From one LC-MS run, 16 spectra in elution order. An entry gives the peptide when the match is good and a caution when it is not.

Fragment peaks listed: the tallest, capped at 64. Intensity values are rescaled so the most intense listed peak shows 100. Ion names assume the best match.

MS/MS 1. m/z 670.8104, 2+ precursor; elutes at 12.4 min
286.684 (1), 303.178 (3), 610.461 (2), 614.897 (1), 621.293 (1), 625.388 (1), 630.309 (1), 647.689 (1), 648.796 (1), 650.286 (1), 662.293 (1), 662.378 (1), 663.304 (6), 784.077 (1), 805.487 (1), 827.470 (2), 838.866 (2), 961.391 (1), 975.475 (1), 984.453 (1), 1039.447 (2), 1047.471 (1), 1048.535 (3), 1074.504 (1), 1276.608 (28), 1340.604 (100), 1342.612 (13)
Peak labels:
- y2, 303.178
- y8, 1047.471
- parent-NH3++, 662.293
Ranking:
1) HRFM[+15.9949]SAYEQR - 0.60

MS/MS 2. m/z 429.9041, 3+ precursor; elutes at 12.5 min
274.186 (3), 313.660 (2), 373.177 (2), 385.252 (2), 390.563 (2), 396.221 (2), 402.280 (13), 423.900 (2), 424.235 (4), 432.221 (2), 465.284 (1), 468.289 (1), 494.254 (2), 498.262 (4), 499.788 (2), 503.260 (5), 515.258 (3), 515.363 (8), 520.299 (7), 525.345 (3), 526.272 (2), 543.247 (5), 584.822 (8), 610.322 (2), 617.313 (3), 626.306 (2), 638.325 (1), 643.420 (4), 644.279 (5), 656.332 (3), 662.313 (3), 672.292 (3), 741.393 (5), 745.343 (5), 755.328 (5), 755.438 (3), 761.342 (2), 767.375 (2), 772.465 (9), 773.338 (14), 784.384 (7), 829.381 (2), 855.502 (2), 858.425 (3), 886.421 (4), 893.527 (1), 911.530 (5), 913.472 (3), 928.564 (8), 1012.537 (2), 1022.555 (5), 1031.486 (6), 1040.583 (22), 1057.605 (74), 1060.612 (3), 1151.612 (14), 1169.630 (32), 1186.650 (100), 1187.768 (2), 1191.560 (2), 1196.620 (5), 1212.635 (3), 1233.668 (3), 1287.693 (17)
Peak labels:
- y2, 274.186
- y3, 402.280
- y4, 515.363
- y11, 1186.650
- y11+++, 396.221
- b8, 773.338
- b9, 886.421
- y3-NH3, 385.252
- y11-NH3, 1169.630
- y11-H2O++, 584.822
- b8-H2O, 755.328
- parent-H2O+++, 423.900
- parent-NH3+++, 424.235
- parent, 1287.693
Ranking:
1) TVM[+15.9949]GAAPELKVR - 0.70

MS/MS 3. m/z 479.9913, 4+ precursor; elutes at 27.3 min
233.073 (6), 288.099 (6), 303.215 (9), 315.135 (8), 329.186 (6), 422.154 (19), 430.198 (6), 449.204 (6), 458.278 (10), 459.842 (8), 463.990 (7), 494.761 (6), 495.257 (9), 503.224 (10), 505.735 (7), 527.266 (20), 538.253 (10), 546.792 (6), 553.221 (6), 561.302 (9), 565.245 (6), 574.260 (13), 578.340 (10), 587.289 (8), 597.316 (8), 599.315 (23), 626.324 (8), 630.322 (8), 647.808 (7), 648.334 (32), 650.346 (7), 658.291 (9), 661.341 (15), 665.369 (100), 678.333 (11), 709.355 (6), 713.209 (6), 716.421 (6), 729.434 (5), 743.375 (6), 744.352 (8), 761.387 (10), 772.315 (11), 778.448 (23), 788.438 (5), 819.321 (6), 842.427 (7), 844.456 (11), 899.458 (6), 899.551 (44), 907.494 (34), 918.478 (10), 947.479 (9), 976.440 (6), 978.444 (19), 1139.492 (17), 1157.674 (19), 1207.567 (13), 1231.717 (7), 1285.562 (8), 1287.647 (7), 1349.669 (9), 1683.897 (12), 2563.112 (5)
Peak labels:
- b5, 503.224
- b9++, 505.735
- b11++, 626.324
Ranking:
1) MNGSLHQELKIEENFK - 0.90
Molecular formula: C83H133N23O27S
Calculated monoisotopic mass: 1915.9462 Da
Cleavages seen: 3 of 15
Taxon: Homo sapiens

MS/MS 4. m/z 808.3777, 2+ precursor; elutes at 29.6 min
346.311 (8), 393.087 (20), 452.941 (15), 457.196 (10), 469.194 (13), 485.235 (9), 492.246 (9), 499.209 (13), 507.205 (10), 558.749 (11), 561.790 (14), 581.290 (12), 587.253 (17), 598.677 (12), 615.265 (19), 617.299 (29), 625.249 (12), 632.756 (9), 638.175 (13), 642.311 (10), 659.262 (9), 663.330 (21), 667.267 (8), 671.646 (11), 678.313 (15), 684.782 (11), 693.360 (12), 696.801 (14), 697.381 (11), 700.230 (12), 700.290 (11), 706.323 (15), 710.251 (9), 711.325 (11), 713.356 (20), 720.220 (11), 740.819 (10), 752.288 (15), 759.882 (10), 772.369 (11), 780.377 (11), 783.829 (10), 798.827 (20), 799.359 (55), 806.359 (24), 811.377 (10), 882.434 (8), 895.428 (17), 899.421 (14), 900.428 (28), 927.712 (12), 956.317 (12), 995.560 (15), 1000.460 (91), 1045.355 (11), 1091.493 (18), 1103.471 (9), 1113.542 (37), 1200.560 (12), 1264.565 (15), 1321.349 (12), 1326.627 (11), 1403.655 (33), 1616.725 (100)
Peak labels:
- y6, 713.356
- y8, 899.421
- y9, 1000.460
- y10, 1113.542
Ranking:
1) VDNSSLTGESEPQPR - 0.90
Molecular formula: C65H106N20O28
Calculated monoisotopic mass: 1614.7485 Da
Cleavages seen: 4 of 14
Taxon: Homo sapiens

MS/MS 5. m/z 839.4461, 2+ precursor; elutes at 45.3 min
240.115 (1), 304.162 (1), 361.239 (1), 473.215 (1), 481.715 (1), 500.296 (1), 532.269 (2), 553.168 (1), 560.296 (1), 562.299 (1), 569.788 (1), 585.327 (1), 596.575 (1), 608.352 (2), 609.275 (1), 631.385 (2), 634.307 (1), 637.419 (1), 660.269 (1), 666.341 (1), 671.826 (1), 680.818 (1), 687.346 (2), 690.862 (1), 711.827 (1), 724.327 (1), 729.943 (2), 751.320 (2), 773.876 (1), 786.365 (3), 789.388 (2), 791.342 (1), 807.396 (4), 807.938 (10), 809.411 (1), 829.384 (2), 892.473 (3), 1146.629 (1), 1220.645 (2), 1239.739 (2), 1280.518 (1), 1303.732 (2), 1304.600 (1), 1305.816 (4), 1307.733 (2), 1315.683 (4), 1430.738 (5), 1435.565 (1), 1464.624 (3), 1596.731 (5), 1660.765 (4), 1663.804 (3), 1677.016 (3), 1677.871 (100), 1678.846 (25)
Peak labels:
- y3, 361.239
- y8, 892.473
- y12, 1303.732
- b7, 687.346
- b14, 1430.738
Ranking:
1) AGM[+15.9949]VPSKVPTSM[+15.9949]VLTK - 0.90
Molecular formula: C72H128N18O23S2
Calculated monoisotopic mass: 1676.8841 Da
Cleavages seen: 5 of 15
Taxon: Homo sapiens

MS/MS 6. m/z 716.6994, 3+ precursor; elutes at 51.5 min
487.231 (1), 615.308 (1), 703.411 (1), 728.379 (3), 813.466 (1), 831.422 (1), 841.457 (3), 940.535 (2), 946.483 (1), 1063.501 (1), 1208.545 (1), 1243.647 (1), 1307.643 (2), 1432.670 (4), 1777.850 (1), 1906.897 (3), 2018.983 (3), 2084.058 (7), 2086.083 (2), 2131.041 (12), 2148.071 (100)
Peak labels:
- y6, 703.411
- y8, 946.483
- y10, 1208.545
- y11, 1307.643
- y15, 1777.850
- y16, 1906.897
- b5, 615.308
- b6, 728.379
- b7, 841.457
- b8, 940.535
- y7-H2O, 813.466
- parent, 2148.071
Ranking:
1) KLEDEILVM[+15.9949]DDQNNKLSK - 0.90
Molecular formula: C90H154N24O34S
Calculated monoisotopic mass: 2147.0780 Da
Cleavages seen: 8 of 17
Taxon: Homo sapiens

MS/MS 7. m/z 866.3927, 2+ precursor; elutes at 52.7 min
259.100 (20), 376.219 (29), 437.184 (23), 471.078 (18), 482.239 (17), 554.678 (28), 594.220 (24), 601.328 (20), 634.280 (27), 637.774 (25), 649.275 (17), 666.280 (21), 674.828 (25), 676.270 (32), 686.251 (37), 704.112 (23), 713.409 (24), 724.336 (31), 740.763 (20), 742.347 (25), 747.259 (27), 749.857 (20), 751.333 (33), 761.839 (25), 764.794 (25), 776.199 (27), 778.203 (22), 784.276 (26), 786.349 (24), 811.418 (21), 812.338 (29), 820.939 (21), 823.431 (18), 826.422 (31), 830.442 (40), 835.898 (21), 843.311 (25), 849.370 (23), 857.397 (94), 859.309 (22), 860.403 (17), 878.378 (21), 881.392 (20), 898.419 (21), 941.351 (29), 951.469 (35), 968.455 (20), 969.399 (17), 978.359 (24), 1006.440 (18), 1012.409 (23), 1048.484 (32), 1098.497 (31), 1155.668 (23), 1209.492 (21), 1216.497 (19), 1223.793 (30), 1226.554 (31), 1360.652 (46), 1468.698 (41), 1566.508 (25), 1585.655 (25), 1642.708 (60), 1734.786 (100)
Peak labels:
- y3, 376.219
- y8, 951.469
- y9, 1098.497
- y10, 1226.554
- b6, 634.280
- b14, 1585.655
- y5-NH3, 601.328
- y14-H2O, 1642.708
- parent-H2O++, 857.397
Ranking:
1) AYAAEQM[+15.9949]EGFELQTK - 0.90
Molecular formula: C75H114N18O27S
Calculated monoisotopic mass: 1730.7822 Da
Cleavages seen: 5 of 14
Taxon: Homo sapiens

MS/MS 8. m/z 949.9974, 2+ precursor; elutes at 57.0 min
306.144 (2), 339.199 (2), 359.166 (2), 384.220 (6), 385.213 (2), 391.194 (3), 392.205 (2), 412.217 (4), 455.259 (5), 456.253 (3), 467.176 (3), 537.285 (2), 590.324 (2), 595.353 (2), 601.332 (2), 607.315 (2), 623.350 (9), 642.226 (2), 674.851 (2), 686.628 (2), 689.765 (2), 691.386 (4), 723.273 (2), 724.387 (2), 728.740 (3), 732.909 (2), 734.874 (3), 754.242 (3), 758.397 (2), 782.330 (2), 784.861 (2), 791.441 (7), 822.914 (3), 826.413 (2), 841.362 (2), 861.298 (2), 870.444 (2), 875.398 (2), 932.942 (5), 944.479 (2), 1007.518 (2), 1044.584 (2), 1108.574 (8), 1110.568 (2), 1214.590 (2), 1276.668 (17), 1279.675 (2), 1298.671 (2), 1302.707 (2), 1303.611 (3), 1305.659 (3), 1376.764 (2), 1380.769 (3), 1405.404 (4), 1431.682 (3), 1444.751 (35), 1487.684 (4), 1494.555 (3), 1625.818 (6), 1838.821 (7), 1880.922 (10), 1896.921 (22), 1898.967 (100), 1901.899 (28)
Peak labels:
- y3, 391.194
- y5, 601.332
- y11, 1108.574
- y13, 1276.668
- y15, 1444.751
- y16++, 758.397
- b4, 384.220
- b5, 455.259
- b7, 623.350
- b9, 791.441
- b15, 1298.671
- a7, 595.353
Ranking:
1) ALAQAPAPAPGPAQGPLPM[+15.9949]K - 0.90
Molecular formula: C85H139N23O24S
Calculated monoisotopic mass: 1898.0084 Da
Cleavages seen: 6 of 19
Taxon: Homo sapiens

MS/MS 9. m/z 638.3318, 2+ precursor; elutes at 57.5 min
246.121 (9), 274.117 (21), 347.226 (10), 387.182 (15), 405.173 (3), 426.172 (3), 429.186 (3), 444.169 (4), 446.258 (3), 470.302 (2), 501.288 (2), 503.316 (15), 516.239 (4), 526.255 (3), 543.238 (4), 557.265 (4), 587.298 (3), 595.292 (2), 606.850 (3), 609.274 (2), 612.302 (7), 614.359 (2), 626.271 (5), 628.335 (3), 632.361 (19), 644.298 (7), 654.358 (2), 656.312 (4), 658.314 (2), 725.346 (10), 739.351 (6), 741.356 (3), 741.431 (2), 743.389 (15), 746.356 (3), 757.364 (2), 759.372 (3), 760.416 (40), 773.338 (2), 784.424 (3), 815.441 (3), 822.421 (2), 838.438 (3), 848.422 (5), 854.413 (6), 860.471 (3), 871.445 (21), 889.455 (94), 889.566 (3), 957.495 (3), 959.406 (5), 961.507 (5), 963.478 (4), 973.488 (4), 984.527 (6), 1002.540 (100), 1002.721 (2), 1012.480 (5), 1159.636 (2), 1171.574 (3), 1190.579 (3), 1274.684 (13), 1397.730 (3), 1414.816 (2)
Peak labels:
- y3, 347.226
- y5, 503.316
- y6, 632.361
- y7, 760.416
- y8, 889.455
- y9, 1002.540
- b2, 274.117
- b4, 516.239
- b5, 644.298
- b6, 773.338
- y7-NH3, 743.389
- y8-H2O, 871.445
- y9-H2O, 984.527
- a2, 246.121
- internal EGVT, 387.182
- internal EQEG, 444.169
- internal WIEQ, 557.265
Ranking:
1) SWIEQEGVTVK - 0.99
Molecular formula: C57H90N14O19
Calculated monoisotopic mass: 1274.6507 Da
Cleavages seen: 6 of 10
Taxon: Homo sapiens

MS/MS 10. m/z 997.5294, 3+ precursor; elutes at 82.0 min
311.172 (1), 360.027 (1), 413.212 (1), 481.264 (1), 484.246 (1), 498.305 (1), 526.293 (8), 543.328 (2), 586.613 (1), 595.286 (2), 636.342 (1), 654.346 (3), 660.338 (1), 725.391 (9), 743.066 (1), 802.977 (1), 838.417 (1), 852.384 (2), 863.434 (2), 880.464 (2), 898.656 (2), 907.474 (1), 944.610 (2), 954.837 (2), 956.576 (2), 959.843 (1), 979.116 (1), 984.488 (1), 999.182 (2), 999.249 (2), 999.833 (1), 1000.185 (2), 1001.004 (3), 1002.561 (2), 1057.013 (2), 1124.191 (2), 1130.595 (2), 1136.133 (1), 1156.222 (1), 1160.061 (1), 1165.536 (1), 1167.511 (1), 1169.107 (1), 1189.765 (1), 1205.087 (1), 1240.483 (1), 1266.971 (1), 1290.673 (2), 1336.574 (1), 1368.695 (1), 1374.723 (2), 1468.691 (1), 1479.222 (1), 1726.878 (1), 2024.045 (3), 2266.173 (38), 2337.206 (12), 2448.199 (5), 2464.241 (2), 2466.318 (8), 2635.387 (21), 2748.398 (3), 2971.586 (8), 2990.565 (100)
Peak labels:
- y17++, 863.434
- y23, 2266.173
- y24, 2337.206
- y24++, 1169.107
- y27, 2635.387
- y28++, 1374.723
- b5, 413.212
- b6, 526.293
- b7, 654.346
- b8, 725.391
- y13-H2O, 1368.695
- y25-NH3, 2448.199
- b7-H2O, 636.342
- parent, 2990.565
Ranking:
1) GGQIGLQAPGLSVSGPQGHLESGSGKVTFPK - 0.60

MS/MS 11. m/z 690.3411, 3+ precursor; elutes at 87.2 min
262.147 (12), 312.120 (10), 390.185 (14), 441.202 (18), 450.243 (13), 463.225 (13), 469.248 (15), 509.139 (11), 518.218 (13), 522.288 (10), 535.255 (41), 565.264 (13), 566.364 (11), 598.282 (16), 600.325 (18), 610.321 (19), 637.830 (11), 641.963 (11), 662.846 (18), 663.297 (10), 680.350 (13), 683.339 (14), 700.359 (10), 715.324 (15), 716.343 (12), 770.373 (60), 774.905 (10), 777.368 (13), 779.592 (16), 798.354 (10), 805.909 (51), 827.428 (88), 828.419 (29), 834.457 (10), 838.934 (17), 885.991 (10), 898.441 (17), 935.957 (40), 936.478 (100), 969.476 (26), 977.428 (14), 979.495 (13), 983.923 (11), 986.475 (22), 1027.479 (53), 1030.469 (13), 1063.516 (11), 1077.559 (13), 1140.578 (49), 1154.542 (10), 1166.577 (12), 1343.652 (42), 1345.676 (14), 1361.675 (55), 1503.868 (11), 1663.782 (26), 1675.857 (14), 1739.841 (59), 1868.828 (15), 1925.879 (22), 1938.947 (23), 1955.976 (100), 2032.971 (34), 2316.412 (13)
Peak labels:
- y3, 450.243
- y4, 565.264
- y7, 898.441
- y8, 1027.479
- y9, 1140.578
- y11++, 662.846
- y14++, 805.909
- y15, 1739.841
- y17, 1955.976
- y15-CH4SO, 1675.857
- y17-NH3, 1938.947
- y17-H2O++, 969.476
- b4-H2O, 441.202
- b8-H2O, 798.354
- b11-NH3, 1154.542
Ranking:
1) LSEEASQALIEAYVDM[+15.9949]RK - 0.90
Molecular formula: C88H145N23O32S
Calculated monoisotopic mass: 2068.0147 Da
Cleavages seen: 9 of 17
Taxon: Homo sapiens

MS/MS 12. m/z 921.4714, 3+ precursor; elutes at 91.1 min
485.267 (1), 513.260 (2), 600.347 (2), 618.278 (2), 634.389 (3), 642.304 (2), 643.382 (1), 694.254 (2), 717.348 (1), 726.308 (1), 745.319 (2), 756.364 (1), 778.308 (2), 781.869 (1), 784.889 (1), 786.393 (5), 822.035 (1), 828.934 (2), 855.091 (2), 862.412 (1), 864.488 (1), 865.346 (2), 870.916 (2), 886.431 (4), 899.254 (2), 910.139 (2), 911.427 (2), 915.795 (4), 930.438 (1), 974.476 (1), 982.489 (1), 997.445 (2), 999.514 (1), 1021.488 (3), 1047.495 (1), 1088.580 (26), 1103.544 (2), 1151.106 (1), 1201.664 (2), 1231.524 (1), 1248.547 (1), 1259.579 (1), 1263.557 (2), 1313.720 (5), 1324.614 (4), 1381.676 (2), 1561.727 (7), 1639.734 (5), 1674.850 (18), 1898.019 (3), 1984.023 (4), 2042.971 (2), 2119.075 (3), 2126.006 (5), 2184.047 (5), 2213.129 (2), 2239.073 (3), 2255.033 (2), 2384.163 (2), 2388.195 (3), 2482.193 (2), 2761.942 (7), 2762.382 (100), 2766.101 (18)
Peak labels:
- y6, 634.389
- y10, 1088.580
- y11, 1201.664
- y18, 1898.019
- y22++, 1151.106
- y23, 2388.195
- b8, 778.308
- b9, 865.346
- b13, 1263.557
- b15++, 717.348
- b16, 1561.727
- b17, 1674.850
- b18++, 886.431
- parent-NH3+++, 915.795
- parent, 2762.382
Ranking:
1) LSSSSSNDSGNKVGIQLPEVELSVSTK - 0.90
Molecular formula: C115H196N32O46
Calculated monoisotopic mass: 2761.3981 Da
Cleavages seen: 10 of 26
Taxon: Homo sapiens

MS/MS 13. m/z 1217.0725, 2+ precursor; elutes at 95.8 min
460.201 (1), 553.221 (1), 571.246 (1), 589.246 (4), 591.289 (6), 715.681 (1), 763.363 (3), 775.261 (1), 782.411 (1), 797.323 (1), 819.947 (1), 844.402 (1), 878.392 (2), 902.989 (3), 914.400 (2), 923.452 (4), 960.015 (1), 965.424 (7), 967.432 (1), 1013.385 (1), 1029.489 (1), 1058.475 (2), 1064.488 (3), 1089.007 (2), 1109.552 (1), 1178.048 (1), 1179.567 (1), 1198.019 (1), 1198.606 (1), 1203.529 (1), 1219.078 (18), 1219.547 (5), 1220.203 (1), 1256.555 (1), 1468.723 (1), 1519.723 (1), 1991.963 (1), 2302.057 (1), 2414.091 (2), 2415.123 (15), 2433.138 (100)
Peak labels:
- y5, 591.289
- y7, 763.363
- y8, 878.392
- y9, 965.424
- y10, 1064.488
- y14, 1519.723
- b5, 460.201
- b6, 589.246
- b9, 914.400
- b12, 1256.555
- b14, 1468.723
- b8-H2O, 797.323
Ranking:
1) ASTEAEPEVDNLLVSDATPDGFR - 0.90
Molecular formula: C103H161N27O41
Calculated monoisotopic mass: 2432.1343 Da
Cleavages seen: 9 of 22
Taxon: Homo sapiens

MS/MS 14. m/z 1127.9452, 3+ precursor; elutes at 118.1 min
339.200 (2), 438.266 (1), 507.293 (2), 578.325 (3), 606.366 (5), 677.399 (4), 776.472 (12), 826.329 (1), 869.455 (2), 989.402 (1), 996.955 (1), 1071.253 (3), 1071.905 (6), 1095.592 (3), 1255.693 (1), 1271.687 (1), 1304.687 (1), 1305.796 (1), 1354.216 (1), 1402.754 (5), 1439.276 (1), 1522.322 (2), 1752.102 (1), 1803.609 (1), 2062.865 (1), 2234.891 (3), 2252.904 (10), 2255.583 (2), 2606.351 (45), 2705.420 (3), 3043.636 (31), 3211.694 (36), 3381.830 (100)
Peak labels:
- y25, 2606.351
- y26, 2705.420
- y27++, 1402.754
- y30, 3043.636
- y30++, 1522.322
- y32, 3211.694
- b4, 339.200
- b6, 507.293
- b7, 578.325
- b8, 677.399
- b9, 776.472
- parent, 3381.830
- internal PAAVV, 438.266
Ranking:
1) VAPAPAAVVPPTGPGM[+15.9949]APVPTGVFTDIPISNIRR - 0.60

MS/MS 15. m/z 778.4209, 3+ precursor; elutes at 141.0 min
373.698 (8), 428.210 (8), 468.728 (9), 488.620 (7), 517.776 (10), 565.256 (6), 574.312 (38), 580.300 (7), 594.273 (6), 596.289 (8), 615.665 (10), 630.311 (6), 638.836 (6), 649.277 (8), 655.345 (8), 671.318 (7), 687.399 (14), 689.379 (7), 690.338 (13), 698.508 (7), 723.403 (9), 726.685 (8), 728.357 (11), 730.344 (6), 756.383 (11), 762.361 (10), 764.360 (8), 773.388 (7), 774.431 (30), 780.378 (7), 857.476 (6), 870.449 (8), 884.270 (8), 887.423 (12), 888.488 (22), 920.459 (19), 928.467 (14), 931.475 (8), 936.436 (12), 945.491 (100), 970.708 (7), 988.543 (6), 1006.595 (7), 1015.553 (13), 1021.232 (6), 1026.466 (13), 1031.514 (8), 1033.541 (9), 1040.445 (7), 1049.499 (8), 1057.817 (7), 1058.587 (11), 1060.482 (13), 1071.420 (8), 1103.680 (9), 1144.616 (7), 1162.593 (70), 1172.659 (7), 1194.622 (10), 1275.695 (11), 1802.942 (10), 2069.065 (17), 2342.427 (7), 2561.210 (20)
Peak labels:
- y6, 574.312
- y7, 687.399
- y8, 774.431
- y9, 888.488
- y10, 945.491
- y11, 1058.587
- b8, 920.459
- b9, 1033.541
- b10, 1162.593
- b11, 1275.695
- y9-H2O, 870.449
- y10-NH3, 928.467
- y17-NH3, 1802.942
- b9-H2O, 1015.553
- internal PGTTA, 428.210
Ranking:
1) ILTSVDQYLELIGNSLPGTTAK - 0.90
Molecular formula: C104H173N25O35
Calculated monoisotopic mass: 2332.2526 Da
Cleavages seen: 9 of 21
Taxon: Homo sapiens

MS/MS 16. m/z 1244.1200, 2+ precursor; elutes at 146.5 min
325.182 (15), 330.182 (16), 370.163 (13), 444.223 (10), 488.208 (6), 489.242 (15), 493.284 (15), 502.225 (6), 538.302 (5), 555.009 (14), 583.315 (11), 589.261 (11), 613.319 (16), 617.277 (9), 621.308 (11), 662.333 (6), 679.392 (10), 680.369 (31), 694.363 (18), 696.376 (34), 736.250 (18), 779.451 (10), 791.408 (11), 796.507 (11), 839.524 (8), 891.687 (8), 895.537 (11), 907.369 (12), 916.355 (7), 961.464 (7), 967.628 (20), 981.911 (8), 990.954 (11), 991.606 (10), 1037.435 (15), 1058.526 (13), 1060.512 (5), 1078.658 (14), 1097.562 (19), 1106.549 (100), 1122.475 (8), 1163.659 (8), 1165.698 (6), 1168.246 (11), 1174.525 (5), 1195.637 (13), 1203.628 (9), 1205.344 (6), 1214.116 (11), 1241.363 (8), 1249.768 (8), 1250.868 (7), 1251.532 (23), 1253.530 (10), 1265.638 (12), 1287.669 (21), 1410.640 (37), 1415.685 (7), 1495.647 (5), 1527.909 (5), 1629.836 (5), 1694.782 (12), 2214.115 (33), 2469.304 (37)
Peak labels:
- y6, 662.333
- y10, 1122.475
- y11, 1251.532
- y21++, 1106.549
- b5, 583.315
- b10, 1078.658
- b11, 1165.698
- y21-H2O++, 1097.562
- b6-NH3, 679.392
Ranking:
1) QFPPILVVLASAESEDEVEEASK - 0.85
2) FQPPILVVLASAESEDEVEEASK - 0.05
The peaks leave doubt about the order of one residue pair.
Molecular formula: C110H175N25O40
Calculated monoisotopic mass: 2486.2428 Da
Cleavages seen: 7 of 22
Taxon: Homo sapiens

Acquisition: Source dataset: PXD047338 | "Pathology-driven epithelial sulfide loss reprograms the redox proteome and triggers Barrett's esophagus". The sample under study is from Homo sapiens. The sample: material: esophageal biopsy. Protease for the digest: trypsin. Instrument for these spectra: timsTOF Pro 2.